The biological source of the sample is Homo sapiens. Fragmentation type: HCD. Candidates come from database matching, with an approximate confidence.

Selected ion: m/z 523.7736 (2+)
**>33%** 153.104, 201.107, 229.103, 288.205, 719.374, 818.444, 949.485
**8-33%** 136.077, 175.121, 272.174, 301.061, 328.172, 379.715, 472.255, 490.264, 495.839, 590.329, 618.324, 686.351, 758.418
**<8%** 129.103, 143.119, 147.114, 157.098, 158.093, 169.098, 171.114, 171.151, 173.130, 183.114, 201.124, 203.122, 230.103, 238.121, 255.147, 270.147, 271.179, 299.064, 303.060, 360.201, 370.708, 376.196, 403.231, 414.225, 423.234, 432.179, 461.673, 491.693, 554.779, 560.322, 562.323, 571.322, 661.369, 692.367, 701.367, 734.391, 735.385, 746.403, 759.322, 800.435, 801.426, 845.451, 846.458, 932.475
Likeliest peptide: PMVTQSDLR, 0.99
Formula: C43H75N13O15S | Monoisotopic mass: 1045.5226 Da | Mass error: +9.6 ppm | Share of listed intensity explained: 68% | Cleavages seen: 8 of 8 | Taxon: Homo sapiens | Stretches of unproven order: none
Matched peaks:
mz,ion
158.09,y1-NH3
173.13,int VT-CO
175.12,y1
183.11,int VT-H2O
201.11,a2
201.12,int VT
229.10,b2
271.18,y2-NH3
288.21,y2
328.17,b3
403.23,y3
432.18,int TQSD
472.26,y4-H2O
490.26,y4
618.32,y5
701.37,y6-H2O
719.37,y6
800.44,y7-H2O
818.44,y7
949.49,y8